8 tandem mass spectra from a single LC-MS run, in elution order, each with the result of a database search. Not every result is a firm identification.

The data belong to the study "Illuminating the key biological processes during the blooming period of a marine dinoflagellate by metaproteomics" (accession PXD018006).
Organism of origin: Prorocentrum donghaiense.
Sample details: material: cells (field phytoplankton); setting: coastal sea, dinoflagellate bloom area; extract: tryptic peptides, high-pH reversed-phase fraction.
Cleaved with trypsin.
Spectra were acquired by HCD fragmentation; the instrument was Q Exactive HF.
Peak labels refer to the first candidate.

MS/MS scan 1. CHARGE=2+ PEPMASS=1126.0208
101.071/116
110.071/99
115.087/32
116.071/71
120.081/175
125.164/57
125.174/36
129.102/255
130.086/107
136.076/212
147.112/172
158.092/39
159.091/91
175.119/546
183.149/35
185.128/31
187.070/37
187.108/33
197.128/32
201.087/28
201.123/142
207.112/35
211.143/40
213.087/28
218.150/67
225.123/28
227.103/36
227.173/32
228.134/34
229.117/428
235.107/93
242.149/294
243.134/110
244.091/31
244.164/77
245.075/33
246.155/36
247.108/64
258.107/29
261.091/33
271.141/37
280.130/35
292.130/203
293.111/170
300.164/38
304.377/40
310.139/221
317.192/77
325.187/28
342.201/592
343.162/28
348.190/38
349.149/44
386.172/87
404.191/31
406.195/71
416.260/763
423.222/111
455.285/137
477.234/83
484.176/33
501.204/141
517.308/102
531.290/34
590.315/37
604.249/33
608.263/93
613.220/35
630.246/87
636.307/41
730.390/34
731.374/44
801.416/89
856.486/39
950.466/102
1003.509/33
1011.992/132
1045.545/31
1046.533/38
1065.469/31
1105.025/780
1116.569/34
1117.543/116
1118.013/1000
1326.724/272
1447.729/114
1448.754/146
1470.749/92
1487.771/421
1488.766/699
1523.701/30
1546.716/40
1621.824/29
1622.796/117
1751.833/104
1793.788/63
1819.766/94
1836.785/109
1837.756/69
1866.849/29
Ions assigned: {"imm Q": 101.071, "imm Y": 136.076, "y1-NH3": 158.092, "y1": 175.119, "internal-VAA": 242.149, "y2": 246.155, "internal-AAQ": 271.141, "y3-NH3": 300.164, "y3": 317.192, "internal-QDV": 343.162, "b3": 386.172, "y4": 416.260, "b4-NH3": 484.176, "b4": 501.204, "y5": 531.290, "b5-NH3": 613.220, "b5": 630.246, "y7": 730.390, "y8": 801.416, "y10": 1045.545, "y11": 1116.569, "y14": 1447.729}
Sequence: [Carbamyl]-ADRDESSPYAAMLAAQDVAAR
Confidence: highly likely, 90%
Close rivals: none
Mods: carbamylation on the N-terminus

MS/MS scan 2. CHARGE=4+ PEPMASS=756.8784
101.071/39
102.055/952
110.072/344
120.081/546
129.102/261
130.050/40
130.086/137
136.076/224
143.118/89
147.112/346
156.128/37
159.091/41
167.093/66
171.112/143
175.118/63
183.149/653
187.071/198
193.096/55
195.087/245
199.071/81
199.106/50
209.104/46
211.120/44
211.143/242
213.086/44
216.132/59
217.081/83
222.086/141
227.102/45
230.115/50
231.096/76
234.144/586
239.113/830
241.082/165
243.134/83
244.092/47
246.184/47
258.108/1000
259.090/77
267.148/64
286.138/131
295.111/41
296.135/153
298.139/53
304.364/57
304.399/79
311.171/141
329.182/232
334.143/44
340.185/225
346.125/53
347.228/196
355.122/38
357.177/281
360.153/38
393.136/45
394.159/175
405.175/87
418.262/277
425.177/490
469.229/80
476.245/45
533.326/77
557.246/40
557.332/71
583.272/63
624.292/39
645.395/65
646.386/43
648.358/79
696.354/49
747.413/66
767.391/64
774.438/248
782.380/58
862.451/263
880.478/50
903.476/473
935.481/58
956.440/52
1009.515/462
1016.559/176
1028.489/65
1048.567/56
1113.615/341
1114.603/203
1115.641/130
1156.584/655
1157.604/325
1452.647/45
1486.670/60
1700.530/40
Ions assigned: {"imm E": 102.055, "imm H": 110.072, "imm F": 120.081, "y1-H2O": 129.102, "y1-NH3": 130.086, "y1": 147.112, "a2": 211.120, "y2-H2O": 216.132, "y2": 234.144, "b2": 239.113, "b3": 296.135, "internal-EPL": 340.185, "internal-SEE": 346.125, "y3": 347.228, "internal-ENI": 357.177, "y4": 418.262, "b4": 425.177, "internal-EEPL": 469.229, "internal-PLEEN": 583.272, "y6": 645.395, "internal-PLEENI": 696.354, "y7": 774.438, "b7": 782.380, "y8": 903.476, "b9": 956.440, "y9": 1016.559, "y10": 1113.615, "b13": 1452.647}
Sequence: THGEPLFSSHMIDLSEEPLEENIAISK picked at isotope +1
Confidence: highly likely, 90%
Close rivals: none
Mods: none

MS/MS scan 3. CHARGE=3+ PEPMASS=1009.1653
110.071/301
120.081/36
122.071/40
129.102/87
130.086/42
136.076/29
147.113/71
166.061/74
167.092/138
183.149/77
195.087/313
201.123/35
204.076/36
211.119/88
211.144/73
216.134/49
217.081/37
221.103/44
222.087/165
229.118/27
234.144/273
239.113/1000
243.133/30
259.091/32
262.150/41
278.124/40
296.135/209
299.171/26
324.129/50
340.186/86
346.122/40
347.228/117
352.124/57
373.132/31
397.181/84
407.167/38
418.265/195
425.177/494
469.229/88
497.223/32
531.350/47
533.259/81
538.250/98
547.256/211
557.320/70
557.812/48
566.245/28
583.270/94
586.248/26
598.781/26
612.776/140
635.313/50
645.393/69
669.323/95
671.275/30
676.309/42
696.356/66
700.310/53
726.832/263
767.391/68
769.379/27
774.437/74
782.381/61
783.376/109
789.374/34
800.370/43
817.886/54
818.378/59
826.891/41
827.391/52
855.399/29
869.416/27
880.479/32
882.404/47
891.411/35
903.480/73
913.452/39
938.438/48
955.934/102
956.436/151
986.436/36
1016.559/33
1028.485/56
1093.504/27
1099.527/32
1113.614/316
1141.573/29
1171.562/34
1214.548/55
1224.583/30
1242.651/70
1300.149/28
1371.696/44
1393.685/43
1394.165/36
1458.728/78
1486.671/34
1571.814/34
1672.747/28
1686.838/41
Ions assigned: {"imm H": 110.071, "imm F": 120.081, "y1-H2O": 129.102, "y1-NH3": 130.086, "y1": 147.113, "internal-HG-CO": 167.092, "internal-PL-CO": 183.149, "internal-HG": 195.087, "y4-NH3^2": 201.123, "a2": 211.119, "internal-PL": 211.144, "y2-H2O": 216.134, "internal-SE": 217.081, "b2-H2O": 221.103, "internal-ID": 229.118, "y2": 234.144, "b2": 239.113, "internal-LE": 243.133, "internal-EE": 259.091, "b3-H2O": 278.124, "b3": 296.135, "internal-NIA": 299.171, "internal-HGE": 324.129, "internal-EPL": 340.186, "internal-SEE": 346.122, "y3": 347.228, "internal-EEN": 373.132, "a4": 397.181, "b4-H2O": 407.167, "y4": 418.265, "b4": 425.177, "internal-EEPL": 469.229, "y5": 531.350, "b10-H2O^2": 538.250, "b10^2": 547.256, "internal-PLEEN": 583.270, "b11^2": 612.776, "b6": 635.313, "y6": 645.393, "b12^2": 669.323, "internal-PLEENI": 696.356, "b13^2": 726.832, "y7": 774.437, "b7": 782.381, "b14^2": 783.376, "b15-H2O^2": 817.886, "b15^2": 826.891, "b15^2 iso1": 827.391, "b8": 869.416, "b16-H2O^2": 882.404, "b16^2": 891.411, "y8": 903.480, "b9-H2O": 938.438, "b17^2": 955.934, "b17^2 iso1": 956.436, "y9": 1016.559, "b10": 1093.504, "y10": 1113.614, "y11": 1242.651, "y23^2": 1300.149, "y12": 1371.696, "y13": 1458.728, "y14": 1571.814, "y15": 1686.838}
Sequence: THGEPLFSSHMIDLSEEPLEENIAISK picked at isotope +2
Confidence: almost certain, 99%
Close rivals: none
Mods: none

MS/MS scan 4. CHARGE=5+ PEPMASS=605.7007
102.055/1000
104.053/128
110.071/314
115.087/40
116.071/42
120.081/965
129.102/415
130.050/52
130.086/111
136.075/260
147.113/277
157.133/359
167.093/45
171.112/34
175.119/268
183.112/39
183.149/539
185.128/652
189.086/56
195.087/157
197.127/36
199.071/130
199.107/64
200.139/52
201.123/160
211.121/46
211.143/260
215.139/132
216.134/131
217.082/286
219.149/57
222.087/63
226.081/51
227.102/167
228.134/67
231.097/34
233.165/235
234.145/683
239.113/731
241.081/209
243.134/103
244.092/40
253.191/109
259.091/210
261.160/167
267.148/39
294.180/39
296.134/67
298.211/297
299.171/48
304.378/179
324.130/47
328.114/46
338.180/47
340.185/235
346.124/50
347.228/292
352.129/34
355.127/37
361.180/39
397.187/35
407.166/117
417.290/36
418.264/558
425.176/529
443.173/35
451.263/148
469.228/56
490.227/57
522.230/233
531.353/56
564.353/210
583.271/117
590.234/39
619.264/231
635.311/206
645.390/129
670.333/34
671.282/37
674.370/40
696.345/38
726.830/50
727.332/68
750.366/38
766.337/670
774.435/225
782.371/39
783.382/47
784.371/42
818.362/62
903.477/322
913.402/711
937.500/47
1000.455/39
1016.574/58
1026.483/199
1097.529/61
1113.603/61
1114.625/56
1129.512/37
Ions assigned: {"imm E": 102.055, "imm M": 104.053, "imm H": 110.071, "imm F": 120.081, "y1-H2O": 129.102, "y1-NH3": 130.086, "y1": 147.113, "y4-NH3^2": 201.123, "a2": 211.121, "y2-H2O": 216.134, "y2": 234.145, "b2": 239.113, "b3": 296.134, "internal-IAI": 298.211, "internal-NIA": 299.171, "internal-HGE": 324.130, "internal-SEE-H2O": 328.114, "internal-EPL": 340.185, "internal-SEE": 346.124, "y3": 347.228, "b4-H2O": 407.166, "y4": 418.264, "b4": 425.176, "internal-SSHM": 443.173, "internal-EEPL": 469.228, "b5": 522.230, "y5": 531.353, "internal-PLEEN": 583.271, "b6": 635.311, "y6": 645.390, "b13^2": 726.830, "b13^2 iso1": 727.332, "y7": 774.435, "b7": 782.371, "b14^2": 783.382, "y8": 903.477, "y9": 1016.574, "y10": 1113.603}
Sequence: THGEPLFSSHMIDLSEEPLEENIAISK picked at isotope +1
Confidence: almost certain, 99%
Close rivals: none
Mods: none

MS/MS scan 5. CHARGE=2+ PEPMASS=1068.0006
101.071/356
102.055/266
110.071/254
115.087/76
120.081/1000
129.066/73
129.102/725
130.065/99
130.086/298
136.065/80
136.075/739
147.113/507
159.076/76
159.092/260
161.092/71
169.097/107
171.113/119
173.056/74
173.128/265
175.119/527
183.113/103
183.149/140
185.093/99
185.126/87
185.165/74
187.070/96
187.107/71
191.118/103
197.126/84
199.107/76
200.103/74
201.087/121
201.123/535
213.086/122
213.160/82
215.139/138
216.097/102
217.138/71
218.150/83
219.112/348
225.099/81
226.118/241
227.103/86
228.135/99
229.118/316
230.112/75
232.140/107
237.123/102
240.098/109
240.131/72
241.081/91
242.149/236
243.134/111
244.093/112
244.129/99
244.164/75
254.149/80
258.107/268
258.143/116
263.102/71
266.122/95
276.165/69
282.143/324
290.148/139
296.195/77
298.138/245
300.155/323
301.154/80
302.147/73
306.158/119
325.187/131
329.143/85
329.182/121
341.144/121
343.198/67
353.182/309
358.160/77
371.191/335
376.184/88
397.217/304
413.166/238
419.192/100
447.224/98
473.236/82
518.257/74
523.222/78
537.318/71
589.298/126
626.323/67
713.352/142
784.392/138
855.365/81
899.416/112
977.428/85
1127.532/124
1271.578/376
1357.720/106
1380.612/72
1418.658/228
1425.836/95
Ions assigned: {"imm Q": 101.071, "a1": 102.055, "imm H": 110.071, "imm F": 120.081, "a2": 201.123, "b2": 229.118, "y2-H2O": 242.149, "y2-NH3": 243.134, "b3-H2O": 282.143, "internal-AAF": 290.148, "b3": 300.155, "a4": 343.198, "b4-H2O": 353.182, "b4": 371.191, "y3": 397.217, "b5": 518.257, "b6": 589.298, "y5": 626.323, "y6": 713.352, "y7": 784.392, "y8": 899.416, "y10": 1127.532, "y12": 1271.578, "y13": 1418.658}
Sequence: EVAAFAQFGSDLDASTQHQL
Confidence: almost certain, 99%
Close rivals: none
Mods: none

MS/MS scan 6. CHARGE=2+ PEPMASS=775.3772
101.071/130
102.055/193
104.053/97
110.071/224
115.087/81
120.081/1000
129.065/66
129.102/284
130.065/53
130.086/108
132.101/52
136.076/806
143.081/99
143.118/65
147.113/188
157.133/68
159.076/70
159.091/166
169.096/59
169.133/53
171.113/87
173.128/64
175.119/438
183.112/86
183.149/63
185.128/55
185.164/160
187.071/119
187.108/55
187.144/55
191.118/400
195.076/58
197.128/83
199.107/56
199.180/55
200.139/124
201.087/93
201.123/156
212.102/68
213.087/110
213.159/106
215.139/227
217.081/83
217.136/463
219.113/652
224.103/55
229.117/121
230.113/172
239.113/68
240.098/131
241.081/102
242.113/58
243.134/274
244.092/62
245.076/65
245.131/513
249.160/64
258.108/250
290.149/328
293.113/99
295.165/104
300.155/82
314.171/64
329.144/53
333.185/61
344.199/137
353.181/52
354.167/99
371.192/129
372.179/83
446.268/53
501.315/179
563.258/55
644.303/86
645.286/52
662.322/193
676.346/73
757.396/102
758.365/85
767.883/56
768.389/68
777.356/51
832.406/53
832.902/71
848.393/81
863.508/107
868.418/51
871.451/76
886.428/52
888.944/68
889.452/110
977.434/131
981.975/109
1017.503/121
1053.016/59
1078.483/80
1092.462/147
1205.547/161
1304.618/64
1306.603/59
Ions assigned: {"imm E": 102.055, "imm M": 104.053, "y1": 175.119, "a2": 217.136, "b2": 245.131, "b3": 344.199, "y11-NH3^2": 644.303, "y5": 662.322, "y6": 777.356, "y7": 848.393, "y8": 977.434, "y9": 1092.462, "y10": 1205.547, "y11": 1304.618}
Sequence: MLVLDEADEMLNR picked at isotope +1
Confidence: almost certain, 99%
Close rivals: none
Mods: none

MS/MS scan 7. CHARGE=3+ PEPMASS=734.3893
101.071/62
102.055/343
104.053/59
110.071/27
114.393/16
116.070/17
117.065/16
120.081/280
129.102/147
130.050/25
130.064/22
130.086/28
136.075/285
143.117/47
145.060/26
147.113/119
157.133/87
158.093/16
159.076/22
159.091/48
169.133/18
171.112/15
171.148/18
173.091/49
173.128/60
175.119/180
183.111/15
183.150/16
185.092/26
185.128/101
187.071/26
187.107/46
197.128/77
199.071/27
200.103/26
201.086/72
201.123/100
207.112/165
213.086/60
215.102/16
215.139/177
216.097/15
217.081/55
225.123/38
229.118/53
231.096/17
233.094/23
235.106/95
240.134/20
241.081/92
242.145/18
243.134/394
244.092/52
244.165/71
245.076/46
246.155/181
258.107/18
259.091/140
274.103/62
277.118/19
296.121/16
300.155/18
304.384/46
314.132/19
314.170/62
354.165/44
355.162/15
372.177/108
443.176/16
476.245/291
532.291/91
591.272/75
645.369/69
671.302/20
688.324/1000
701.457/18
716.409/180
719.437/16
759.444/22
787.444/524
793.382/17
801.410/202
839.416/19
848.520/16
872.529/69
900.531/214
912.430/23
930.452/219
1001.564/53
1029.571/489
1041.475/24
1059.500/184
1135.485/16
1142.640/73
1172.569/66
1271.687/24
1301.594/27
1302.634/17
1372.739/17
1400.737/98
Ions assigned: {"imm E": 102.055, "imm F": 120.081, "internal-LA-CO": 157.133, "y1-NH3": 158.093, "y1": 175.119, "internal-PD-CO": 185.092, "internal-LA": 185.128, "internal-E[Methyl]A-CO": 187.107, "internal-VD[Methyl]-CO": 201.123, "internal-PD": 213.086, "internal-E[Methyl]A": 215.102, "internal-D[Methyl]L-CO": 215.139, "internal-VD[Methyl]": 229.118, "internal-SE[Methyl]": 231.096, "internal-EE-H2O": 241.081, "internal-D[Methyl]L": 243.134, "y2": 246.155, "internal-EE": 259.091, "internal-D[Methyl]LA": 314.170, "internal-ELE-H2O": 354.165, "internal-ELE": 372.177, "internal-PDSE[Methyl]": 443.176, "y4": 476.245, "b4": 532.291, "y5": 591.272, "b5": 645.369, "y6-NH3": 671.302, "y6": 688.324, "b6": 716.409, "a7": 759.444, "b7": 787.444, "y7": 801.410, "a8": 872.529, "b8": 900.531, "y8-H2O": 912.430, "y8": 930.452, "b9": 1029.571, "y9-H2O": 1041.475, "y9": 1059.500, "b10": 1142.640, "y10": 1172.569, "b11": 1271.687, "a12": 1372.739, "b12": 1400.737}
Sequence: RFVD[Methyl]LAALELEELPDSE[Methyl]AR
Confidence: about even, 60%
Close rivals: R[Methyl]FVDLAALELEELPDSE[Methyl]AR (less likely, 25%)
These differ only in where the modification sits.

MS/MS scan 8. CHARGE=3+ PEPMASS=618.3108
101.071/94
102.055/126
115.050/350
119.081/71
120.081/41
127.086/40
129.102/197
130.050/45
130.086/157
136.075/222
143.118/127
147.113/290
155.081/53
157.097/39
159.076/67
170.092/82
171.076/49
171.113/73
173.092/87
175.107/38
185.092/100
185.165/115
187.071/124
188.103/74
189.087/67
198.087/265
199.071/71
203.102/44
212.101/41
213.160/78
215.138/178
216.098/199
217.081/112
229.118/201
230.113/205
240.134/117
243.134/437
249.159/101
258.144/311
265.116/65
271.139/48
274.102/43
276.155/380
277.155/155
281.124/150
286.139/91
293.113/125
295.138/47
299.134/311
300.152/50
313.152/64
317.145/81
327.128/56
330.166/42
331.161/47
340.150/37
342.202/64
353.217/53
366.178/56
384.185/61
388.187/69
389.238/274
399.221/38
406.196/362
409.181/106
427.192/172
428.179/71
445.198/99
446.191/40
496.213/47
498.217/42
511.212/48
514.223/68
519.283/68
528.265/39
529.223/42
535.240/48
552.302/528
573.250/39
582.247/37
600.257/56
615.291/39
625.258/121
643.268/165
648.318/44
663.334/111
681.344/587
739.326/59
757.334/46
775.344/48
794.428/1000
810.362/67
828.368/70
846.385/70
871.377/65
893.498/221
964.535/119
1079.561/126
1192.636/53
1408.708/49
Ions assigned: {"imm Q": 101.071, "imm E": 102.055, "b1": 115.050, "y1-H2O": 129.102, "y1-NH3": 130.086, "imm Y": 136.075, "internal-AV-CO": 143.118, "y1": 147.113, "internal-DA-CO": 159.076, "internal-AV": 171.113, "internal-TT-CO": 175.107, "internal-TT-H2O": 185.092, "internal-VL-CO": 185.165, "internal-DA": 187.071, "a2": 188.103, "internal-SE-CO": 189.087, "b2-H2O": 198.087, "internal-SE-H2O": 199.071, "internal-TT": 203.102, "internal-TQ-H2O": 212.101, "internal-VL": 213.160, "internal-EL-CO": 215.138, "b2": 216.098, "internal-SE": 217.081, "internal-LD": 229.118, "internal-TQ": 230.113, "internal-EL": 243.134, "internal-YL-CO": 249.159, "y2-H2O": 258.144, "internal-EY-CO": 265.116, "y2": 276.155, "internal-YL": 277.155, "internal-DAV": 286.139, "internal-EY": 293.113, "b3-H2O": 299.134, "internal-TTQ-H2O": 313.152, "b3": 317.145, "internal-SEL": 330.166, "internal-TTQ": 331.161, "internal-VLE": 342.202, "internal-LEY-H2O": 388.187, "y3": 389.238, "internal-LDAV": 399.221, "internal-LEY": 406.196, "b4-H2O": 427.192, "b4-NH3": 428.179, "internal-TQSE": 446.191, "b5-H2O": 514.223, "internal-LEYL": 519.283, "internal-EYLE": 535.240, "y4": 552.302, "b6-H2O": 643.268, "y5-H2O": 663.334, "y5": 681.344, "b7-NH3": 757.334, "y6": 794.428, "b8-H2O": 871.377, "y7": 893.498, "y8": 964.535, "y9": 1079.561, "y10": 1192.636, "y12": 1408.708}
Sequence: [Carbamyl]-ATTQSELDAVLEYLEK
Confidence: highly likely, 85%
Close rivals: none
Mods: carbamylation on the N-terminus